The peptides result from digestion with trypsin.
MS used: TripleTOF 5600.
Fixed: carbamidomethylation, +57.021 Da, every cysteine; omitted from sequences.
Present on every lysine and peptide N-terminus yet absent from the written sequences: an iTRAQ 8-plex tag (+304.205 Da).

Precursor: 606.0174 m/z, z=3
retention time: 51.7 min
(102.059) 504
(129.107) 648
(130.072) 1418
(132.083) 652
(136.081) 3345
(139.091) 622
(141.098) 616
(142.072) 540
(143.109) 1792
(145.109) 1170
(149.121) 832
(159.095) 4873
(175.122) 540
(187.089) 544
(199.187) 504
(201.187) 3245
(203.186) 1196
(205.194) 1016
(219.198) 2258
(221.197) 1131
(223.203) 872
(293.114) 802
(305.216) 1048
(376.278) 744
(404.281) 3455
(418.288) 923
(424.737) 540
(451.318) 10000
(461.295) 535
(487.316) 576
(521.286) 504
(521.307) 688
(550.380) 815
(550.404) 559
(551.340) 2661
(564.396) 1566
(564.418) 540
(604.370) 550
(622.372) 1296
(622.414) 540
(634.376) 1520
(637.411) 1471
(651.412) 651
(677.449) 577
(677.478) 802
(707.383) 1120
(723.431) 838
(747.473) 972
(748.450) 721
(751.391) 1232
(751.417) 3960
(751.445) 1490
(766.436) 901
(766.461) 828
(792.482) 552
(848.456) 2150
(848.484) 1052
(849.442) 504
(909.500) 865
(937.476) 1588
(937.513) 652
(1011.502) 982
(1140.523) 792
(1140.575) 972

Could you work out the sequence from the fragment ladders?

At charge 3+, a precursor m/z of 606.0174 gives a neutral mass of 1815.030 Da.

Stepping through the y ions from the C-terminus, beginning from water plus a proton (19.018):
y1 451.318: +432.300 = K(+304.21)
y2 550.380: +99.062 = V
y3 637.411: +87.031 = S
y4 766.461: +129.050 = E
Step from the final y ion to the whole peptide (MH+): 1049.58 = a gap (residues unknown)

The b ladder begins at 1.007 (a proton) and is read from the N-terminus:
b1 404.281: +403.274 = V with the terminal +304.21
b2 551.340: +147.059 = F
b3 622.372: +71.032 = A
b4 751.417: +129.045 = E
b5 937.513: +186.096 = W

From b 937.513, y 766.461 and the neutral mass: 113.07 = L/I

The matching sequence is VFAEWLESVK, which has a calculated mass of 1815.039 Da. The mass differences alone cannot distinguish L from I.

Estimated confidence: 0.99
Interpreted peaks: y1 (451.32); y2 (550.38); y3 (637.41); y4 (766.46); b1 (404.28); b2 (551.34); b3 (622.37); b4 (751.42); b5 (937.51); y4-H2O (748.45); b3-H2O (604.37); a1 (376.28); a4 (723.43)